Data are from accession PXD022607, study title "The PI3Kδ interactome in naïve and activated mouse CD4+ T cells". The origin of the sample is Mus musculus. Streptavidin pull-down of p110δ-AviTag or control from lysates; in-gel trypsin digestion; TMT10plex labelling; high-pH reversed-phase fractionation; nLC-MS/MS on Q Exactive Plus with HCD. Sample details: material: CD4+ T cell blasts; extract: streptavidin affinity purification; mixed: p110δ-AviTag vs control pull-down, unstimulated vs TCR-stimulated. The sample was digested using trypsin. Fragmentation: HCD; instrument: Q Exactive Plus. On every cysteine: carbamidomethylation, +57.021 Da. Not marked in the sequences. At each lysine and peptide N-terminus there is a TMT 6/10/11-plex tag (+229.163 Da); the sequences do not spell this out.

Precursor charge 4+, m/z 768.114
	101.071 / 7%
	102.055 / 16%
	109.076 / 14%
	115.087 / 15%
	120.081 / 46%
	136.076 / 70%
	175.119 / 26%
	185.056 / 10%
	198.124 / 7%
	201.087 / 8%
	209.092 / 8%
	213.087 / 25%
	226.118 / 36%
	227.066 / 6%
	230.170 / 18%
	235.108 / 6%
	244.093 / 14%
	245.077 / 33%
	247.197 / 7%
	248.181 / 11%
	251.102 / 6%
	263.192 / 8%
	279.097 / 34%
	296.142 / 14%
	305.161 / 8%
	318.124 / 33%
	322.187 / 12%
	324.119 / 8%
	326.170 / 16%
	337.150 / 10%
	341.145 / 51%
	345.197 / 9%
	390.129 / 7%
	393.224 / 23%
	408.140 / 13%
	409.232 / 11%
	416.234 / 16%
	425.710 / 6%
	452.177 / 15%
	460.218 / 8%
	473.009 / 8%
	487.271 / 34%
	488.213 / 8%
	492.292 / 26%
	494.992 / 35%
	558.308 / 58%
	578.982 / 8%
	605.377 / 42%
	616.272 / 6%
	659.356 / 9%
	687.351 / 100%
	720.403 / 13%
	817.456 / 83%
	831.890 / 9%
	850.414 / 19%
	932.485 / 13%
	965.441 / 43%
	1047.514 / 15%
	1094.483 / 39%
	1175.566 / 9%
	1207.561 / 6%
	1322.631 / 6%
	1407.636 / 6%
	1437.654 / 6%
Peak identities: {"y1": 175.119, "y2": 322.187, "y3": 393.224, "y4": 492.292, "y5": 605.377, "y6": 720.403, "y7": 817.456, "y7 2+": 409.232, "y8": 932.485, "y9": 1047.514, "y10": 1175.566, "y11": 1322.631, "y12": 1437.654, "y14 2+": 831.890, "b1": 345.197, "b2": 416.234, "b3": 487.271, "b4": 558.308, "b5": 687.351, "b6": 850.414, "b7": 965.441, "b8": 1094.483, "b9": 1207.561, "b11": 1407.636, "y2-NH3": 305.161, "a5": 659.356, "internal-PQ-CO": 198.124, "internal-AE": 201.087, "internal-DP": 213.087, "internal-PQ": 226.118, "internal-DE-H2O": 227.066, "internal-QD": 244.093, "internal-DE": 245.077, "internal-YD-CO": 251.102, "internal-YD": 279.097, "internal-PDI": 326.170, "internal-PQD": 341.145, "internal-EYD-H2O": 390.129, "internal-EYD": 408.140, "internal-PQDF": 488.213, "internal-PQDFQ": 616.272, "Imm-Q": 101.071, "Imm-E": 102.055, "Imm-F": 120.081, "Imm-Y": 136.076, "whole tag": 230.170}
Leading candidate: DAAAEYDELAEPQDFQDDPDIVAFR
Reliability: 0.90
Alternatives: none
Chemical formula: C132[13C]4H198N31[15N]O49 | Calculated monoisotopic mass: 3068.4090 Da | Bond coverage: 22 of 24 | From protein: Dynactin subunit 4 (Dctn4, Q8CBY8) | Neutral mass: 3068.427 Da | Order not shown by the fragments: A10-E11, P12-Q13